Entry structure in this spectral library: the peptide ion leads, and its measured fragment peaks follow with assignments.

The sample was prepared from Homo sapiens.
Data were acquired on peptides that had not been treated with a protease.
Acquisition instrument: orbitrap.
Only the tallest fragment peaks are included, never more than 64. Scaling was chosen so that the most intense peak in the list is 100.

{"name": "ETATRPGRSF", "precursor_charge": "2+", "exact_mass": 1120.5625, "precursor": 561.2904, "mz": [84.082, 102.056, 120.082, 129.103, 140.070, 145.098, 166.087, 173.093, 185.092, 203.102, 213.087, 218.512, 231.097, 241.129, 253.119, 284.124, 385.172, 416.226, 541.268, 559.287, 563.292, 702.370, 803.423, 869.459, 874.454, 928.504, 956.485, 974.503, 992.527, 1077.542, 1103.560, 1121.569], "int": [1.0, 1.6, 1.4, 1.6, 1.1, 1.4, 1.6, 1.3, 1.5, 1.9, 2.5, 1.2, 1.3, 1.6, 2.0, 1.2, 1.3, 1.2, 1.7, 2.2, 12.7, 3.0, 3.8, 2.8, 4.8, 1.0, 3.2, 22.7, 5.9, 2.5, 12.6, 100.0], "annotation": ["", "a1", "imm. F", "", "", "", "y1", "", "", "a2", "b2-18", "", "b2", "", "y2", "b3-18", "b4-18", "", "b5-18", "b5", "y5", "y6-17", "y7-17", "b8", "y8-17", "", "b9", "y9-18", "y9", "", "", "precursor"]}
Confidence: confident, 99%

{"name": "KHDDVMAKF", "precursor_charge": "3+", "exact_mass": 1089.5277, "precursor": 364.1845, "mz": [84.045, 84.081, 86.097, 88.040, 101.071, 102.056, 104.053, 110.072, 118.087, 120.081, 129.066, 129.103, 132.102, 136.076, 140.071, 145.654, 155.117, 166.086, 175.091, 182.081, 183.113, 187.108, 197.129, 200.140, 201.123, 203.084, 209.104, 217.118, 218.291, 231.060, 231.125, 240.097, 248.611, 249.135, 253.093, 266.161, 267.618, 277.154, 284.147, 286.017, 294.182, 329.101, 331.180, 345.821, 346.186, 357.170, 368.120, 370.673, 378.105, 379.185, 381.190, 396.116, 411.246, 435.235, 478.200, 479.187, 496.213, 496.265, 503.094, 578.259, 595.281, 629.282, 740.337, 757.361], "int": [11.7, 50.2, 48.0, 3.5, 4.7, 4.0, 23.2, 15.7, 15.7, 27.4, 1.3, 100.0, 1.5, 11.6, 1.3, 1.4, 2.1, 8.5, 1.4, 1.3, 5.6, 2.2, 1.4, 20.4, 2.6, 1.2, 1.3, 5.4, 6.0, 1.3, 4.9, 3.4, 4.3, 8.6, 2.6, 3.9, 1.5, 1.7, 3.9, 2.3, 15.4, 1.8, 2.3, 1.8, 2.3, 1.2, 9.2, 2.2, 2.4, 4.0, 2.4, 4.3, 1.5, 1.9, 2.3, 14.4, 8.9, 4.7, 1.7, 4.3, 6.6, 2.3, 1.8, 3.2], "annotation": ["", "imm. K-17", "", "imm. D", "", "", "imm. M", "imm. H", "", "imm. F", "", "", "", "", "", "", "", "y1", "", "", "y3^2", "", "", "", "", "", "", "", "", "", "", "b4-17^2", "b4^2", "b2-17", "", "b2", "", "y2-17", "", "", "y2", "", "internal MAK", "", "", "", "internal HDD", "", "", "", "b3", "", "", "", "b4-18", "b4-17", "b4", "y4", "", "b5-17", "b5", "", "", ""]}
Confidence: confident, 99%

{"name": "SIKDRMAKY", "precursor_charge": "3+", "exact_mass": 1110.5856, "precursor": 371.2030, "mz": [84.078, 85.066, 86.097, 87.056, 91.057, 101.108, 105.066, 119.050, 128.107, 129.055, 129.103, 136.076, 143.118, 147.066, 147.112, 155.118, 165.055, 173.129, 182.082, 200.140, 201.124, 218.411, 244.130, 285.010, 293.148, 310.175, 355.070, 392.197, 400.230, 465.762, 474.212, 487.280, 505.288, 557.286, 574.314, 585.284, 602.307, 619.331, 620.320, 668.355, 713.377, 715.382, 730.404, 731.394, 748.414, 766.349, 783.381, 802.413, 865.473, 875.450, 894.453, 911.475, 948.530, 1024.558, 1111.594], "int": [15.8, 1.2, 23.4, 5.0, 2.2, 1.1, 2.2, 1.7, 5.2, 1.9, 41.2, 46.4, 1.2, 1.0, 1.5, 1.0, 11.4, 100.0, 17.3, 2.0, 5.6, 1.5, 1.2, 7.7, 1.2, 2.5, 9.6, 2.3, 1.5, 1.1, 1.4, 3.7, 1.4, 1.9, 3.6, 6.6, 25.2, 1.6, 5.8, 3.1, 11.4, 1.7, 25.2, 7.4, 15.2, 1.1, 7.9, 1.9, 3.8, 1.8, 9.2, 31.8, 8.8, 2.8, 15.8], "annotation": ["", "", "imm. L/I", "", "", "imm. K", "", "", "", "", "", "imm. Y", "", "", "", "", "", "a2", "y1", "internal AK", "b2", "", "internal KD", "", "y2-17", "y2", "", "y6^2", "internal KDR", "b8^2", "internal DRMA", "internal RMAK", "", "", "", "", "", "", "", "y5", "b6-18", "", "", "b6", "", "y6-17", "y6", "", "", "", "y7-17", "y7", "", "y8", "precursor"]}
Confidence: confident, 99%

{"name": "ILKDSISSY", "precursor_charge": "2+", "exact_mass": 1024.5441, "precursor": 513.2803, "mz": [72.080, 74.061, 84.045, 84.082, 86.097, 102.056, 110.072, 120.081, 129.102, 136.076, 140.071, 143.119, 147.077, 157.061, 158.082, 165.055, 166.087, 171.114, 173.092, 175.072, 182.082, 183.113, 185.093, 187.108, 199.181, 201.124, 203.102, 213.087, 215.139, 216.099, 221.130, 223.109, 227.176, 229.119, 231.098, 244.130, 251.105, 265.120, 269.114, 270.146, 298.141, 320.126, 331.162, 336.159, 371.196, 379.014, 397.025, 426.237, 433.209, 444.245, 470.299, 477.055, 495.061, 531.280, 534.255, 539.323, 557.332, 618.314, 626.350, 631.273, 648.303, 670.418, 799.384, 912.474], "int": [10.1, 5.9, 5.5, 17.6, 100.0, 6.8, 3.1, 54.6, 17.9, 39.5, 6.8, 3.0, 2.5, 2.3, 3.0, 21.0, 5.2, 4.1, 4.2, 7.6, 62.0, 6.0, 7.8, 4.0, 23.1, 14.9, 4.9, 5.5, 7.2, 2.9, 3.0, 5.9, 6.8, 4.0, 2.9, 5.2, 3.1, 3.4, 25.2, 9.9, 4.0, 4.4, 4.9, 2.6, 2.5, 2.6, 9.1, 2.4, 15.2, 6.8, 2.8, 4.4, 15.6, 4.2, 4.6, 3.1, 7.0, 2.3, 2.7, 5.1, 5.6, 3.3, 20.1, 5.9], "annotation": ["", "", "", "imm. K-17", "imm. L/I", "", "", "", "", "imm. Y", "", "", "internal SS-28", "internal SS-18", "", "", "", "", "", "internal SS", "y1", "internal SI-18", "", "", "a2", "internal SI", "", "", "", "", "", "", "b2", "", "", "internal KD", "y2-18", "", "y2", "", "", "", "internal KDS", "", "", "", "", "", "", "internal LKDS", "b4", "", "", "", "", "b5-18", "b5", "", "", "", "", "b6", "y7", "y8"]}
Confidence: confident, 99%

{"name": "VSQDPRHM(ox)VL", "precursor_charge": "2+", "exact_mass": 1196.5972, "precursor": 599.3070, "mz": [84.044, 84.081, 86.097, 98.936, 99.678, 101.071, 110.072, 120.081, 129.103, 136.076, 152.049, 159.113, 183.113, 187.108, 199.071, 216.098, 219.116, 219.685, 227.067, 231.172, 244.093, 247.110, 297.155, 314.099, 331.125, 350.544, 352.715, 356.762, 385.212, 391.222, 426.183, 430.193, 434.689, 452.227, 465.753, 474.759, 475.723, 497.748, 501.758, 526.717, 538.253, 543.891, 610.341, 637.320, 683.349, 704.420, 768.421, 820.405, 827.282, 883.453, 883.510, 884.443, 947.508, 967.447, 1001.505, 1012.499, 1034.512, 1034.547, 1038.510, 1067.549, 1098.530, 1131.561, 1133.598, 1197.617], "int": [11.4, 10.4, 12.9, 1.5, 1.4, 27.0, 8.2, 2.5, 11.5, 6.4, 1.5, 17.0, 1.9, 18.6, 1.5, 9.2, 8.2, 8.5, 3.0, 2.0, 18.2, 3.2, 2.0, 3.8, 24.3, 1.8, 1.8, 1.6, 1.4, 1.9, 2.0, 12.4, 3.0, 4.4, 2.0, 1.5, 1.9, 3.8, 1.7, 2.0, 7.0, 2.1, 2.7, 3.3, 3.3, 68.1, 100.0, 19.4, 2.5, 3.0, 15.7, 2.7, 27.5, 30.1, 5.6, 3.6, 3.2, 7.1, 6.6, 24.7, 28.0, 26.7, 20.2, 34.2], "annotation": ["imm. Q-17", "", "imm. L/I", "", "", "imm. Q", "imm. H", "", "", "", "", "a2", "", "b2", "", "", "", "", "", "y2", "", "", "b3-18", "", "internal SQD", "", "", "", "", "internal PRH", "", "b4", "", "", "", "", "", "y8-17^2", "", "", "", "", "", "", "b6", "y6-64", "y6", "b7", "", "y7", "", "", "y8-64", "b8", "", "", "", "y9-64", "", "", "y9", "", "", ""]}
Confidence: confident, 99%

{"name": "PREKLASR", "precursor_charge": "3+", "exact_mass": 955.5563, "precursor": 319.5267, "mz": [72.082, 74.061, 84.045, 85.066, 85.102, 86.097, 89.060, 90.948, 104.071, 112.088, 115.086, 120.081, 122.082, 125.961, 129.103, 136.077, 139.124, 141.165, 151.096, 158.061, 158.093, 167.155, 175.119, 183.982, 185.130, 197.129, 201.992, 204.047, 218.271, 221.034, 240.135, 245.033, 245.125, 254.162, 256.153, 257.915, 259.116, 259.242, 259.894, 261.044, 261.961, 262.151, 265.164, 273.028, 274.118, 279.970, 289.953, 298.699, 301.059, 301.094, 303.690, 312.695, 315.180, 333.188, 355.210, 383.205, 397.220, 400.232, 414.247, 446.273, 456.258, 511.300, 637.059, 843.319], "int": [7.8, 3.1, 10.2, 9.7, 6.0, 73.6, 16.0, 3.3, 3.1, 3.1, 2.4, 7.2, 20.4, 2.7, 21.4, 3.2, 46.4, 11.9, 5.7, 2.4, 3.6, 20.9, 17.1, 9.7, 2.7, 5.6, 3.5, 4.5, 14.5, 3.0, 8.6, 8.0, 5.6, 12.2, 3.6, 10.1, 25.7, 13.6, 8.9, 3.7, 5.4, 22.9, 5.9, 4.1, 9.7, 9.1, 6.0, 9.0, 11.9, 37.0, 8.3, 3.2, 3.2, 100.0, 3.6, 5.8, 2.9, 16.5, 8.4, 26.2, 7.8, 35.1, 9.5, 3.5], "annotation": ["", "", "imm. E-18", "", "", "imm. L/I", "", "", "", "imm. R-17", "", "", "", "", "", "", "", "", "", "", "y1-17", "", "y1", "", "internal LA", "", "", "", "", "", "", "", "y2-17", "b2", "b4^2", "", "", "", "", "", "", "y2", "", "", "", "", "", "", "", "", "b5-18^2", "b5^2", "y3-18", "y3", "a3", "b3", "", "", "internal REK", "y4", "", "b4", "", ""]}
Confidence: confident, 99%